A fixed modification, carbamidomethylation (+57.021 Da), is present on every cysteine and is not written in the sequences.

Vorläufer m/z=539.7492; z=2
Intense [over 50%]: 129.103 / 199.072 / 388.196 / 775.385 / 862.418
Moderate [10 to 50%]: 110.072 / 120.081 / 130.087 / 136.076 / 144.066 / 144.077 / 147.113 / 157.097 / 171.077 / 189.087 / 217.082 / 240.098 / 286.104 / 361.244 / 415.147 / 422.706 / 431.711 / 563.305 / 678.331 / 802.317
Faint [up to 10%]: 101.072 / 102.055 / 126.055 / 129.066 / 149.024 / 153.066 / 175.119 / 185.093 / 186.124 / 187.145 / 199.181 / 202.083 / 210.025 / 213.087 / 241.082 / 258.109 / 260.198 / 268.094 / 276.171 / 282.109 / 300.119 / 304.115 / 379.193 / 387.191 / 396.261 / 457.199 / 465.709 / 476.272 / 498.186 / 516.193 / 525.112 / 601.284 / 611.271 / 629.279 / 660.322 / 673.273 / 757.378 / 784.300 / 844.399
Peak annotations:
y1 +K	147.113
y2 +L	260.198
y3 +T	361.244
y4 +D	476.272
y5 +S	563.305
y6 +D	678.331
y7 +P	775.385
y7(2+)	388.196
y8 +S	862.418
y8(2+)	431.711
b2 +DT	217.082
b3 +S	304.115
b5 +PD	516.193
y1-18	129.103
y1-17	130.087
y6-18	660.322
y7-18	757.378
y7-18(2+)	379.193
y8-18	844.399
y8-18(2+)	422.706
b2-18	199.072
b3-18	286.104
b5-18	498.186
a2	189.087
int. SP-28	157.097
int. SP	185.093
int. PD	213.087
int. SPD-18	282.109
int. SPD	300.119
int. PDSD	415.147
int. PDSDTL	629.279
Peptide call: DTSPDSDTLK - 99%
Calculated mass: 1077.4826 Da; Explained intensity: 74%; Backbone bonds with an ion: 8 of 9; Protein: Proliferating cell nuclear antigen 1 (PCNA1, P61074); Location: 245-254; Taxon: Plasmodium falciparum; Order taken from the database: D1-T2

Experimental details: Origin (species): Plasmodium falciparum 3D7. Saponin-released gametocytes lysed in Triton buffer; histones acid-extracted (0.25 M HCl), TCA-precipitated, separated by SDS-PAGE, three gel slices digested with trypsin, chymotrypsin or elastase; NanoAcquity nanoLC coupled to Q Exactive Plus Orbitrap MS/MS. Experimental condition: strain: 3D7; material: gametocytes; extract: acid-extracted histones, in-gel digest. Digestion of the proteins employed trypsin. Mass spectrometer: Q Exactive Plus.